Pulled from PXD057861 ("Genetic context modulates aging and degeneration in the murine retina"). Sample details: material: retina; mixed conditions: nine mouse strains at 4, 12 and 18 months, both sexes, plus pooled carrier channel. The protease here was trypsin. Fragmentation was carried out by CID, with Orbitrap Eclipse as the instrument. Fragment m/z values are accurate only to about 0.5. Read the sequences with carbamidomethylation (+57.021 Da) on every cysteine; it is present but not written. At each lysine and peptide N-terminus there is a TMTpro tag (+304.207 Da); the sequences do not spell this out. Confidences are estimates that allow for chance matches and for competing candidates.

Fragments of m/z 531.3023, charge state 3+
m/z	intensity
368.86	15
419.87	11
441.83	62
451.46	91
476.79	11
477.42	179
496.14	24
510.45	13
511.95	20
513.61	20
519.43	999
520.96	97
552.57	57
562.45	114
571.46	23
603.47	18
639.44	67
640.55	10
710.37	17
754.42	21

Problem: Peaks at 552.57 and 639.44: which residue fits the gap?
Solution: gap=86.87; residue=serine (S); residue mass=87.03

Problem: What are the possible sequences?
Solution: FSSQQASTK
Est. probability: 99%
Also possible: nothing close

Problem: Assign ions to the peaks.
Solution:
- 451.46: y1
- 552.57: y2
- 639.44: y3
- 754.42: b4
- 441.83: b5²⁺
- 477.42: b6²⁺
- 520.96: b7²⁺
- 511.95: b7-H2O²⁺
- 562.45: b8-H2O²⁺ or y8-NH3²⁺
- 640.55: y3+i

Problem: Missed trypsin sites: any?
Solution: No missed sites.

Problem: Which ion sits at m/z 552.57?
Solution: The ion at m/z 552.57 is y2, corresponding to the last 2 residues (TK), charge 1+.

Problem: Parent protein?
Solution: PC4 and SFRS1-interacting protein (Psip1, Q99JF8), residues 92 to 100.